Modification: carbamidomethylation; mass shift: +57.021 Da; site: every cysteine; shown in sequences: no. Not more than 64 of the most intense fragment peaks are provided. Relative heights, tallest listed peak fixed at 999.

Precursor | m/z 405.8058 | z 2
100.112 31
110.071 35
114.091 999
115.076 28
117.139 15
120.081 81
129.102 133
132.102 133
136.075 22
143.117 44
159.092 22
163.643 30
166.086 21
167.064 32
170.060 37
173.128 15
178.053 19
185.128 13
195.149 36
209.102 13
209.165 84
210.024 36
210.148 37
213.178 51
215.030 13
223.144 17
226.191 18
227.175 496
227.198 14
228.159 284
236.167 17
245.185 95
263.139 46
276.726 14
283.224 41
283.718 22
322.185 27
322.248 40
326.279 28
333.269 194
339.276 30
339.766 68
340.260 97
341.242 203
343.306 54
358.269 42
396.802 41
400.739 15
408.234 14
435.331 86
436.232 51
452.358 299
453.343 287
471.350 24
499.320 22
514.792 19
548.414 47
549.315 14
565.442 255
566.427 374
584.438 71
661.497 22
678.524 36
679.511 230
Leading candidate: LLLLLLL, 0.30; or LLLLLLI, 0.30
Assigned peaks for the leading candidate:
100.112 31 ?
110.071 35 ?
114.091 999 y1-H2O
115.076 28 ?
117.139 15 ?
120.081 81 ?
129.102 133 ?
132.102 133 y1
136.075 22 ?
143.117 44 ?
159.092 22 ?
163.643 30 ?
166.086 21 ?
167.064 32 ?
170.060 37 ?
173.128 15 ?
178.053 19 ?
185.128 13 ?
195.149 36 ?
209.102 13 ?
209.165 84 b2-H2O
210.024 36 ?
210.148 37 ?
213.178 51 ?
215.030 13 ?
223.144 17 ?
226.191 18 ?
227.175 496 b2
227.198 14 ?
228.159 284 ?
236.167 17 ?
245.185 95 y2
263.139 46 ?
276.726 14 ?
283.224 41 ?
283.718 22 ?
322.185 27 ?
322.248 40 b3-H2O
326.279 28 ?
333.269 194 ?
339.276 30 ?
339.766 68 ?
340.260 97 b3
341.242 203 ?
343.306 54 ?
358.269 42 y3
396.802 41 p-H2O²⁺
400.739 15 ?
408.234 14 ?
435.331 86 b4-H2O
436.232 51 ?
452.358 299 ?
453.343 287 b4
471.350 24 y4
499.320 22 ?
514.792 19 ?
548.414 47 b5-H2O
549.315 14 ?
565.442 255 ?
566.427 374 b5
584.438 71 y5
661.497 22 b6-H2O
678.524 36 ?
679.511 230 b6

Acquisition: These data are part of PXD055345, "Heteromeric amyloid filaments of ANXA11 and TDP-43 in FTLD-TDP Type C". Species sampled: Homo sapiens. Sample conditions: material: prefrontal cortex, sarkosyl-insoluble filament extract; clinical group: FTLD-TDP type C; extract: sarkosyl-insoluble, chymotrypsin digest; fraction: 4. Peptides were generated by digestion with chymotrypsin. Note that the data were acquired on Q Exactive Plus with HCD fragmentation.